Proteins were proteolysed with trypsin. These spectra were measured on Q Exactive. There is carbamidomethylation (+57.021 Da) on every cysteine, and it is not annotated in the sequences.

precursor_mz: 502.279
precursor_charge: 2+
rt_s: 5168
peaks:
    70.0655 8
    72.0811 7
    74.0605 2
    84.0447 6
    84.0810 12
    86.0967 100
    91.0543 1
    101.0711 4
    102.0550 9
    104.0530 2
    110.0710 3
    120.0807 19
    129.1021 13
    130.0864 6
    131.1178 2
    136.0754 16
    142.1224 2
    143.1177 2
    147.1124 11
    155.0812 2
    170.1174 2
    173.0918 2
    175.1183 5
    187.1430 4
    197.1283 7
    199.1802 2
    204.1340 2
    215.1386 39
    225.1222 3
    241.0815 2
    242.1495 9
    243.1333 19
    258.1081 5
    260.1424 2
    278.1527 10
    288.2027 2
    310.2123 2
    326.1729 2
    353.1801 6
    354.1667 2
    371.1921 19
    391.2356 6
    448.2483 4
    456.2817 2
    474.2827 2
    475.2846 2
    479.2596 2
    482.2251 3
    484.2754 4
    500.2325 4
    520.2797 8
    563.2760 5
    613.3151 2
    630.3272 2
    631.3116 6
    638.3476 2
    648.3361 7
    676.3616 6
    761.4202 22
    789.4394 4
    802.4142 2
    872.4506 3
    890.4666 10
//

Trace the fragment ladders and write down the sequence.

The precursor m/z of 502.279 at charge 2+ translates to a neutral mass of 1002.543 Da.

Take water plus a proton (19.018) as the start and read the y series from the C-terminus:
y1 147.1124: +128.0946 = K
y2 278.1527: +131.0403 = M
y3 391.2356: +113.0829 = L/I
y4 520.2797: +129.0441 = E
y5 648.3361: +128.0564 = Q
y6 761.4202: +113.0841 = L/I
y7 890.4666: +129.0464 = E
From the final y ion to the whole peptide (MH+): 113.08 = L/I

b-ion ladder, read starting at the N-terminus, from a single proton (1.007):
b2 243.1333: +242.1260 = a mass that would fit E + L/I, or K + N
b4 484.2754: +241.1421 = a mass that would fit L/I + Q
b5 613.3151: +129.0397 = E
Whole peptide (MH+, less water) minus the last b ion: 372.23 = an unassigned stretch

Answer: the peptide is LELQEIMK, with calculated mass 1002.542 Da. The mass differences alone cannot distinguish L from I.

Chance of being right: 99%
Ion assignments: 84.0447: imm E-H2O, 84.0810: imm K-NH3, 86.0967: imm L/I, 101.0711: imm Q, 102.0550: imm E, 104.0530: imm M, 129.1021: y_1-H2O, 130.0864: y_1-NH3, 147.1124: y_1, 215.1386: a_2, 225.1222: b_2-H2O, 242.1495: internal LQ, 243.1333: b_2, 258.1081: internal QE, 260.1424: y_2-H2O, 278.1527: y_2, 353.1801: internal ELQ-H2O, 371.1921: internal ELQ, 391.2356: y_3, 456.2817: a_4, 484.2754: b_4, 500.2325: internal ELQE, 520.2797: y_4, 613.3151: b_5, 630.3272: y_5-H2O, 631.3116: y_5-NH3, 648.3361: y_5, 761.4202: y_6, 872.4506: y_7-H2O, 890.4666: y_7